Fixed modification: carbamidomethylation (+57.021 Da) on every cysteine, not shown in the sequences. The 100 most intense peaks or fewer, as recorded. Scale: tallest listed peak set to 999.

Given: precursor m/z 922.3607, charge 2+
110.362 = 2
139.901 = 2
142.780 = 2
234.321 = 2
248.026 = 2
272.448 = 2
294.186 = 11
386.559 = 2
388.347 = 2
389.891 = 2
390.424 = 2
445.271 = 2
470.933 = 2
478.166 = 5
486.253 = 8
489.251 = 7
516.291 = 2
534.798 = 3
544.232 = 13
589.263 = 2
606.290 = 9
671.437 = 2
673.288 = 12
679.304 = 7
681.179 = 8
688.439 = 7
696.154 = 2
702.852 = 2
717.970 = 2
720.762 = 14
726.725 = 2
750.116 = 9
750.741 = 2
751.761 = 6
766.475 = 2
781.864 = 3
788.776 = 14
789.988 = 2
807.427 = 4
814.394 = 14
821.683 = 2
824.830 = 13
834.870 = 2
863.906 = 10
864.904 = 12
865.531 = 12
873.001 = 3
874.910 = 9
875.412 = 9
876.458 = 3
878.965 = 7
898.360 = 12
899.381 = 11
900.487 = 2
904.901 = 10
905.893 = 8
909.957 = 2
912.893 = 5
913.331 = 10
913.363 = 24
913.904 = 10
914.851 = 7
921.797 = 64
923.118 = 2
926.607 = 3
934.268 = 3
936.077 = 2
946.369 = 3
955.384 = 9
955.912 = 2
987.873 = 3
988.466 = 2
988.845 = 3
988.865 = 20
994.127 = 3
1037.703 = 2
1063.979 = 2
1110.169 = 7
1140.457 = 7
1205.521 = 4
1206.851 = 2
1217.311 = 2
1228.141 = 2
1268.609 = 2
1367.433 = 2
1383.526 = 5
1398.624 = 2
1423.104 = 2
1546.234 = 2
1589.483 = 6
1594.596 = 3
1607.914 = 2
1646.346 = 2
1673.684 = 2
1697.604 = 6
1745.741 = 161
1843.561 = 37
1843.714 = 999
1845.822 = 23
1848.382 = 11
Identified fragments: {"294.186": "y2", "606.290": "y5-H3PO4", "673.288": "y11 2+", "898.360": "b7", "913.363": "parent-H2O 2+", "946.369": "y8", "955.384": "b8", "1140.457": "b10", "1383.526": "b12", "1697.604": "b14", "1843.714": "parent"}
Candidate: (pyro)-QEEERQDGGQNES(ph)FK 60%
Neutral mass: 1842.707 Da

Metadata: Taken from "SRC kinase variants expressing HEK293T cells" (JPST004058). Species sampled: Homo sapiens. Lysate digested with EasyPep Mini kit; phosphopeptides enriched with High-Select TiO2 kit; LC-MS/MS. The protein sample was treated with trypsin for digestion.